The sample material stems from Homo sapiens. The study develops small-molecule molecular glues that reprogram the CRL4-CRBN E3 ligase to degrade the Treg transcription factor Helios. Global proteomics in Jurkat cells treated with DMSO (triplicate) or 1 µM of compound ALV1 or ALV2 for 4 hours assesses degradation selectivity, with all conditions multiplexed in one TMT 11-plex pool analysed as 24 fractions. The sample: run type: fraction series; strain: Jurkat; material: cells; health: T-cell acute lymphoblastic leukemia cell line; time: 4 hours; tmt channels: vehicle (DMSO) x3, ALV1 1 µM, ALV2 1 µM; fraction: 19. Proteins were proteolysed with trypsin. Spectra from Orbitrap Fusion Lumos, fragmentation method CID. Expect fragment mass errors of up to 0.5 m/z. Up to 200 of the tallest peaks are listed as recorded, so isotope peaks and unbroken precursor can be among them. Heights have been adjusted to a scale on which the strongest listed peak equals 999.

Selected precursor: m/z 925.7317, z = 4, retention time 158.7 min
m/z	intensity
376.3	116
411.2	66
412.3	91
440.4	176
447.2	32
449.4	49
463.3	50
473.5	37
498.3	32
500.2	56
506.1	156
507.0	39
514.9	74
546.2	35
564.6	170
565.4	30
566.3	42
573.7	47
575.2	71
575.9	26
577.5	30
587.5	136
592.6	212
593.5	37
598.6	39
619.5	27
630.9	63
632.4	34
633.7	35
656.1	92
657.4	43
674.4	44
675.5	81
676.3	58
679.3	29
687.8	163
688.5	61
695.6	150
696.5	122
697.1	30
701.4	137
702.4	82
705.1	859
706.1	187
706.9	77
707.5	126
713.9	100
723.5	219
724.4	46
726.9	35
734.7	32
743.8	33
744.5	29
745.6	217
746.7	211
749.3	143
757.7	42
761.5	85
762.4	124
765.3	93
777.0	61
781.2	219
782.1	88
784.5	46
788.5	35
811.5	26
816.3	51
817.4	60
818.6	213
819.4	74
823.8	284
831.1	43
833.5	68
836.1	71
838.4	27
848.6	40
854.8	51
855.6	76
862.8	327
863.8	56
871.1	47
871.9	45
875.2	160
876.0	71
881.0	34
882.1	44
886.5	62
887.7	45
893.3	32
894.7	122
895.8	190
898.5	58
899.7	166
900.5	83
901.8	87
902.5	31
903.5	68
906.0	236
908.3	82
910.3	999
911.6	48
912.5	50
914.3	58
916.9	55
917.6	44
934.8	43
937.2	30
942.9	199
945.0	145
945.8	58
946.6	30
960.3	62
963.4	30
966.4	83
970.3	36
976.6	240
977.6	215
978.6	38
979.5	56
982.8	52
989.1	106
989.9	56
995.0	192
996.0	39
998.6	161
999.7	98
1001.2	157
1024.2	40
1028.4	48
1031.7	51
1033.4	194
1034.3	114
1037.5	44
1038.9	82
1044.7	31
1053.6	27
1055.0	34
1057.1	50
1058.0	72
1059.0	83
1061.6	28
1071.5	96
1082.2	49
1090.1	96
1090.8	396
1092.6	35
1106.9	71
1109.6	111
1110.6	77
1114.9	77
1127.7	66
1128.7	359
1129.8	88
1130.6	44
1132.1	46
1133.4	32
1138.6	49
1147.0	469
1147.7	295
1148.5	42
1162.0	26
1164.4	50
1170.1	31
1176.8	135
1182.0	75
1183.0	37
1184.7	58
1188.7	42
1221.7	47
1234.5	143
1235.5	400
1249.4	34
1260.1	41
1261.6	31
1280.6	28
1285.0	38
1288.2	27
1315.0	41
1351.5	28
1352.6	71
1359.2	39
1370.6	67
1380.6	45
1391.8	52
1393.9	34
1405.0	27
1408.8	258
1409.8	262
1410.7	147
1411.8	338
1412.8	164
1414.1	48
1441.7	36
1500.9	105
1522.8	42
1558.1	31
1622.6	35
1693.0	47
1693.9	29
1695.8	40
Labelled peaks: 376.3 = y1, 592.6 = y3, 707.5 = y4, 998.6 = y7, 1408.8 = y11, 705.1 = y11^2, 761.5 = y12^2, 818.6 = y13^2, 875.2 = y14^2, 989.1 = y16^2, 1038.9 = y26^3, 587.5 = b1, 745.6 = b9^2, 781.2 = b10^2, 862.8 = b11^2, 976.6 = b13^2, 1033.4 = b14^2, 1090.1 = b15^2, 1147.0 = b16^2, 1128.7 = b6-18, 593.5 = y3 isotope, 999.7 = y7 isotope, 1409.8 = y11 isotope
Candidate: (+229.16)-K(+229.16)PPM(+15.99)MSIDDAYEVLNLPQGQGPHDESK(+229.16) (uncertain); else (+229.16)-K(+229.16)PPMM(+15.99)SIDDAYEVLNLPQGQGPHDESK(+229.16) (uncertain)
The peaks do not settle the modification site.
Protein: DnaJ homolog subfamily C member 13 (DNAJC13, O75165)
Observed mass: 3698.898 Da